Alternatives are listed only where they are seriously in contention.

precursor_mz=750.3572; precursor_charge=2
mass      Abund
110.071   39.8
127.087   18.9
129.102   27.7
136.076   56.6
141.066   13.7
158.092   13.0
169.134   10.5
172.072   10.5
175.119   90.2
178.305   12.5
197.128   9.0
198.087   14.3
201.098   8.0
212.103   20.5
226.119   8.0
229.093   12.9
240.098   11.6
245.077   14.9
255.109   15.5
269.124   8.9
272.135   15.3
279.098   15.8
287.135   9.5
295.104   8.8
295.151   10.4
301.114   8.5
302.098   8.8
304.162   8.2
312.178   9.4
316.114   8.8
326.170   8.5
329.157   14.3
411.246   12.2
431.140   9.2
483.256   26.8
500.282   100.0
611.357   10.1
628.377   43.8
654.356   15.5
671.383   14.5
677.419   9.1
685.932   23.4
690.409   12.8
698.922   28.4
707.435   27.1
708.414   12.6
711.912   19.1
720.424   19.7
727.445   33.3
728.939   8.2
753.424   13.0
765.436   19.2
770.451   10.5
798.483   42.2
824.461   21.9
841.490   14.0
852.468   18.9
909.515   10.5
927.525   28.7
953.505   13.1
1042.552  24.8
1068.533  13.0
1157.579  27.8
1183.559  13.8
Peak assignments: no assignments
Proposed peptide: no peptide assigned
Precursor neutral mass: 1498.700 Da

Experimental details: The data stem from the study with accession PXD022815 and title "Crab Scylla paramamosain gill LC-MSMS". The sample under study is from Scylla paramamosain. Peptides were produced with trypsin as the protease. Mass spectrometer: Orbitrap Fusion Lumos. Fragmentation method: HCD.